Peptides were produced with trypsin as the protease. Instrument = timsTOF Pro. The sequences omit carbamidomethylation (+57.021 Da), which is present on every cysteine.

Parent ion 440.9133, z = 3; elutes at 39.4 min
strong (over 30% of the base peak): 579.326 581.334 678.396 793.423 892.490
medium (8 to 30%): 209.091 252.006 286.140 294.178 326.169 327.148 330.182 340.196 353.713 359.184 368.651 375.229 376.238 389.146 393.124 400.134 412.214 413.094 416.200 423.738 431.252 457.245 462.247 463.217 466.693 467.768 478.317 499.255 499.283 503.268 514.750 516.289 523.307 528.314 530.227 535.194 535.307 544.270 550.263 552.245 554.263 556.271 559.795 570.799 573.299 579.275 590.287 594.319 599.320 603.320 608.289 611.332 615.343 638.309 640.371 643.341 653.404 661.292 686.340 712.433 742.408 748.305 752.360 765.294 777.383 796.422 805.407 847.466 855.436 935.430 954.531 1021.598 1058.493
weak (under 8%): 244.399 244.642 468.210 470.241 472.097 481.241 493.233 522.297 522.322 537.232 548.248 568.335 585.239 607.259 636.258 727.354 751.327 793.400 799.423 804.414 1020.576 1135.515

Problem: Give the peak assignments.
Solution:
375.229 y3
522.297 y4
579.326 y5
678.396 y6
793.423 y7
892.490 y8
1020.576 y9
611.332 y11^2+
528.314 b5
643.341 b6
742.408 b7
799.423 b8
412.214 b4-NH3
615.343 a6

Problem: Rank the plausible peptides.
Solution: {"VSNKVDVGFTVR": 0.99}

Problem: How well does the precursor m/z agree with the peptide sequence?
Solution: Calc. m/z 440.9139, error -1.3 ppm.

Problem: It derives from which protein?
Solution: TonB-linked outer membrane protein, SusC/RagA family (SAMN05444388_103166, A0A1M5KPX7), residues 372 to 383.

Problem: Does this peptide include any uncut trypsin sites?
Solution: Number missed: 1, directly after K4.